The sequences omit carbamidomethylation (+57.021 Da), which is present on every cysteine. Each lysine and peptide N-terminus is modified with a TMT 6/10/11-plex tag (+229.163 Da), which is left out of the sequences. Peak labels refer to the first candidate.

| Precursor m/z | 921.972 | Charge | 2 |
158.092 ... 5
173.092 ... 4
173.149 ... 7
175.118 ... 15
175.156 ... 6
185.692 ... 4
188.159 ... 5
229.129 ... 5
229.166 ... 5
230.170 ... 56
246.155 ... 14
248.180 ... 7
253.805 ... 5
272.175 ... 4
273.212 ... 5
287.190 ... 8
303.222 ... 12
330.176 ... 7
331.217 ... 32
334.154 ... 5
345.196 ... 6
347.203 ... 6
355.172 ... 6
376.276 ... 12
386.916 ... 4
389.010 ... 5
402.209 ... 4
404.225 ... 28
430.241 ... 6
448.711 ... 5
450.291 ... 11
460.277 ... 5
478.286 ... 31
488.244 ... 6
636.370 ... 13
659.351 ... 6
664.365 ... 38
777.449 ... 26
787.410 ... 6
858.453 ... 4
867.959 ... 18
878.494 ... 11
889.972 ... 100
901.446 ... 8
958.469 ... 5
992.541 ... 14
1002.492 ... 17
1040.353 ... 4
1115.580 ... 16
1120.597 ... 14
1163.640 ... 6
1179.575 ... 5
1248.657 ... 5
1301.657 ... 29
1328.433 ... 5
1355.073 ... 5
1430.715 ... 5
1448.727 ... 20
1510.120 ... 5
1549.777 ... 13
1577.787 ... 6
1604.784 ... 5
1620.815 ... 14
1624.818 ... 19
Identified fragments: 158.092 (y1-17), 175.118 (y1), 229.129 (y2-17), 230.170 (tag ion), 246.155 (y2), 303.222 (a1), 330.176 (y3-17), 331.217 (b1), 347.203 (y3), 430.241 (y4-64), 450.291 (a2), 460.277 (b2-18), 478.286 (b2), 636.370 (a3), 664.365 (b3), 777.449 (b4), 878.494 (b5), 889.972 (prec-64(2+)), 901.446 (y8-64), 992.541 (b6), 1002.492 (y9-64), 1115.580 (y10-64), 1120.597 (b7), 1179.575 (y10), 1248.657 (b8), 1301.657 (y11-64), 1448.727 (y12-64)
Leading candidate: TFWITNQQTM(+15.99)TAR [99%]
Modified residues: oxidation on M10 | Chemical formula: C78[13C]4H128N21[15N]O24S

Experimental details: Protein digestion was performed with trypsin. What were the spectra measured on? Orbitrap Fusion Lumos.